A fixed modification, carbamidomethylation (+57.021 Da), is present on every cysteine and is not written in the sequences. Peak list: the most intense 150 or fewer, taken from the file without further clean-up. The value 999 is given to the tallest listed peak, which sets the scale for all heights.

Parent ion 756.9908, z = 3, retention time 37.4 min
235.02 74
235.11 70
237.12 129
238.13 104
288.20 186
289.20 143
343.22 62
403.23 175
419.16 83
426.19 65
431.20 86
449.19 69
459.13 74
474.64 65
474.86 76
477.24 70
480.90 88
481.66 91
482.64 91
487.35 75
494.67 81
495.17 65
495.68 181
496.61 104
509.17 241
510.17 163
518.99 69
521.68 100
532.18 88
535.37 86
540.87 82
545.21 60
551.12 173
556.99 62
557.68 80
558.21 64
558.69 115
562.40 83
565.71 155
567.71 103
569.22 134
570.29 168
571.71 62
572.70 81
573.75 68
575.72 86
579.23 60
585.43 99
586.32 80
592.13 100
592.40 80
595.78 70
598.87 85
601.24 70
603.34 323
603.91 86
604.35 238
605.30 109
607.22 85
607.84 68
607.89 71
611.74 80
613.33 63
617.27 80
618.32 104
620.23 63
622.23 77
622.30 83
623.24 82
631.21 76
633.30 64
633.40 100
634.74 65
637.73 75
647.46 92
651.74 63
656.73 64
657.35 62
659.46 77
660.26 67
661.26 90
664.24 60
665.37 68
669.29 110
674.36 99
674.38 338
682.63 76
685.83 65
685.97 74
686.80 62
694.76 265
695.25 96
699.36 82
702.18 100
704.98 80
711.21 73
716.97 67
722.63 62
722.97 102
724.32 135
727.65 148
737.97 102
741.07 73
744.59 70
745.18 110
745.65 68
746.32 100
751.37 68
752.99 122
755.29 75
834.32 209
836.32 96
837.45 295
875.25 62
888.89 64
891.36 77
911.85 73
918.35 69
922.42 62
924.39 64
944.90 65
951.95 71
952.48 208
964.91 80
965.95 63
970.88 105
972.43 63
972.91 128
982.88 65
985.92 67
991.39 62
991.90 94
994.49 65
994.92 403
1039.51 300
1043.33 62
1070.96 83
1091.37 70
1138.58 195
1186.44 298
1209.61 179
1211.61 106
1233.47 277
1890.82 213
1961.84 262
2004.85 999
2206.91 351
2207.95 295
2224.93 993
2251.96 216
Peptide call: TYNNEANTVAVSDYATVDLR, carrying an iron(III) ion in place of three protons (+52.911 Da) at an undetermined site
Conf.: 90%
Other possibilities: none in contention
Source protein: Vitamin B12 receptor (CCNA_01826, A0A0H3C7I0)
Peak assignments: 2004.85 (y18+), 674.38 (y6+), 603.34 (y5+), 1039.51 (y9+), 837.45 (y7+), 604.35 (y5+ isotope), 1890.82 (y17+), 952.48 (y8+), 1138.58 (y10+), 288.20 (y2+), 1209.61 (y11+), 403.23 (y3+), 237.12 (a2+), 605.30 (y11++), 586.32 (y5-NH3+), 888.89 (y16++), 657.35 (y6-NH3+), 1043.33 (b9-NH3+)

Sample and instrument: The sample was prepared from Caulobacter vibrioides NA1000. Sample details: strain: NA1000; medium: PYE. Proteolysis: trypsin. Note that the instrument was timsTOF Pro.